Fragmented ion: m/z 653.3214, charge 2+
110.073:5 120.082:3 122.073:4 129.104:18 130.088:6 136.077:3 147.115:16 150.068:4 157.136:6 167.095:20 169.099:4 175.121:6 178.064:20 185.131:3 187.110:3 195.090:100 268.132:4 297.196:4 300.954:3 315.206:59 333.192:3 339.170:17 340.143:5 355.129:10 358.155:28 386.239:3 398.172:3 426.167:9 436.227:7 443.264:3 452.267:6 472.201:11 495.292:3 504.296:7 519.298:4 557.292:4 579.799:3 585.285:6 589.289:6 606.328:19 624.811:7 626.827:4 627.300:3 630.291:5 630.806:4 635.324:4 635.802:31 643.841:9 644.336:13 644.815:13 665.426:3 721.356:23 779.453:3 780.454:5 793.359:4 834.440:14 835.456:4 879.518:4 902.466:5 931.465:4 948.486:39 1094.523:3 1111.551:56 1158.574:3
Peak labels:
175.121	y1
333.192	y3
519.298	y5
606.328	y6
721.356	y7
834.440	y8
948.486	y9
1111.551	y10
624.811	y11^2+
195.090	b2
358.155	b3
472.201	b4
585.285	b5
931.465	y9-17
1094.523	y10-17
340.143	b3-18
167.095	a2
557.292	a5
169.099	int SV-18
187.110	int SV
110.073	imm(H)
136.077	imm(Y)
Candidates, best first:
1) GHYNIDSSVASR - very high
Formula: C54H84N18O20 | Monoisotopic mass: 1304.6109 Da | Precursor mass error: +13.3 ppm | Backbone bonds with an ion: 9 of 11 | Observed mass: 1304.628 Da | Residues whose order the peaks leave open: S8-V9, A10-S11

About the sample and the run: Sample conditions: material: bacterial cells; medium: meat simulation medium; time: exponential growth phase. Peptides were produced with trypsin as the protease. Precursors were fragmented using HCD; instrument: Q Exactive HF-X.